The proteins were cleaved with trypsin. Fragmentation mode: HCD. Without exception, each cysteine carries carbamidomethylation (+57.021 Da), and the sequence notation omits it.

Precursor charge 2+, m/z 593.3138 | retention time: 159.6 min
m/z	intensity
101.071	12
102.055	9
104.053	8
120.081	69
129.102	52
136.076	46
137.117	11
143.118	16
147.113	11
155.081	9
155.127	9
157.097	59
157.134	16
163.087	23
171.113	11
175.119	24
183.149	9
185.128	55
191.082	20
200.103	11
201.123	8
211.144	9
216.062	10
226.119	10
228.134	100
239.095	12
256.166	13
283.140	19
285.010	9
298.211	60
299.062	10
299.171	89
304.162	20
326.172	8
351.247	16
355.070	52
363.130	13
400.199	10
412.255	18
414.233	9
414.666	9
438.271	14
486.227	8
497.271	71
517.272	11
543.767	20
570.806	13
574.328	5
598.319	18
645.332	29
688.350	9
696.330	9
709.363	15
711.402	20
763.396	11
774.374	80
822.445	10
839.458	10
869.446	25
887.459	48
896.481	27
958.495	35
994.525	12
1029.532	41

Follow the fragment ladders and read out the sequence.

From precursor m/z 593.3138 and charge 2+, the neutral mass comes to 1184.613 Da.

y ions in order from the C-terminus, measured from water plus a proton (19.018):
y1 175.119: +156.101 = R
y2 304.162: +129.043 = E
y4 517.272: +213.110 = possibly G + R, or N + V
y5 645.332: +128.060 = Q
y6 774.374: +129.042 = E
y7 887.459: +113.085 = L/I
y8 958.495: +71.036 = A
y9 1029.532: +71.037 = A
Step from the last y ion to MH+: 156.09 = possibly R, or G + V

b series read N-terminus first; origin at a proton (1.007):
b? 157.097: +156.090 = possibly R, or G + V
b? 228.134: +71.037 = A
b? 299.171: +71.037 = A
b? 412.255: +113.084 = L/I

These singly charged ions give only part of the sequence: [156.090]AALEQ[213.110]ER. I and L are not distinguished.

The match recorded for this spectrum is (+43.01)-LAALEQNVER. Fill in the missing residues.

Gap 156.090 -> (+43.01)-L (156.090)
Gap 213.110 -> NV (213.111)
Whole peptide: calculated 1184.615 Da, measured 1184.613.

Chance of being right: 99%
Marked peaks: 228.134 is b2 | 299.171 is b3 | 774.374 is y6 | 157.097 is b1 | 185.128 is int(AL) | 129.102 is a1 | 887.459 is y7 | 1029.532 is y9 | 958.495 is y8 | 645.332 is y5 | 869.446 is y7-H2O | 175.119 is y1 | 304.162 is y2 | 412.255 is b4 | 157.134 is int(AL-CO) | 256.166 is int(AAL) | 101.071 is immonium Q | 517.272 is y4 | 102.055 is immonium E